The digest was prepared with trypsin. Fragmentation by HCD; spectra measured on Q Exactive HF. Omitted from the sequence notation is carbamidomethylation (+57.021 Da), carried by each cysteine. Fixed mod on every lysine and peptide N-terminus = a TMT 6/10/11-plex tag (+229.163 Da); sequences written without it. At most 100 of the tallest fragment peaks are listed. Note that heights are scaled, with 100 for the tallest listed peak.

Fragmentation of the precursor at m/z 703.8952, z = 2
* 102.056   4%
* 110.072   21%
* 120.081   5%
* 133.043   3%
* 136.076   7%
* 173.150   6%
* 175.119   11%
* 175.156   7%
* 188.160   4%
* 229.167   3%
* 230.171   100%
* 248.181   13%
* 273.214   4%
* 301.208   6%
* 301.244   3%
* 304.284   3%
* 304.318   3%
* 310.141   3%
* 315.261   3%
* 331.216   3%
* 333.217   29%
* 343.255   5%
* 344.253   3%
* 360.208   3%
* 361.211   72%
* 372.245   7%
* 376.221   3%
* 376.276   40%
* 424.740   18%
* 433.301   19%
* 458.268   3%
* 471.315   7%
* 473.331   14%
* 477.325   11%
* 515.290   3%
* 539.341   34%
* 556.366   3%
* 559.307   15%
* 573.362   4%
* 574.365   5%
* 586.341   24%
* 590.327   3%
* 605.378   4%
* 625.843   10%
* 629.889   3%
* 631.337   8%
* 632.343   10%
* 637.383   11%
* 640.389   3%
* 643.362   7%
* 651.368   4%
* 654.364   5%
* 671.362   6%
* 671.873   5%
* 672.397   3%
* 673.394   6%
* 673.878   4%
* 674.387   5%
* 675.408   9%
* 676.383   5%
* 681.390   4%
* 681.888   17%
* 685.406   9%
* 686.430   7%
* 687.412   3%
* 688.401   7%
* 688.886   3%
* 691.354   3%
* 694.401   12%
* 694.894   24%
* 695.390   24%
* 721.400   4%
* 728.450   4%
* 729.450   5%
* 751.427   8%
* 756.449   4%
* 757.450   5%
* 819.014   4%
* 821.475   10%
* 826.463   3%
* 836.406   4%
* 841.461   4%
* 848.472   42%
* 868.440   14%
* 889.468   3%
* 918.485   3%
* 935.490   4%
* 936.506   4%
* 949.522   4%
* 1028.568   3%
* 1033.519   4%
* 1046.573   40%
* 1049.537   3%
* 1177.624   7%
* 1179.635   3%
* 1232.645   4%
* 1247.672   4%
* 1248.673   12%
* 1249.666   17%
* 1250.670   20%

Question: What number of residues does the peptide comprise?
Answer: Its length is 8 residues.

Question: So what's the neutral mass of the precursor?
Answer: Result 1405.776 Da; calc: (m/z − 1.00728) × 2.

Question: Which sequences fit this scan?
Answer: MPTPPN(deam)YK (0.99)

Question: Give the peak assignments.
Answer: y1 (376.276) | y2 (539.341) | y3 (654.364) | y4 (751.427) | y5 (848.472) | y5++ (424.740) | y6 (949.522) | y7 (1046.573) | b1 (361.211) | b2 (458.268) | b3 (559.307) | b6 (868.440) | y7-H2O (1028.568) | a1 (333.217) | p-H2O++ (694.894) | internal-PPN(deam) (310.141) | Imm-Y (136.076) | cleaved tag (230.171) | p-H2O++ 13C (695.390)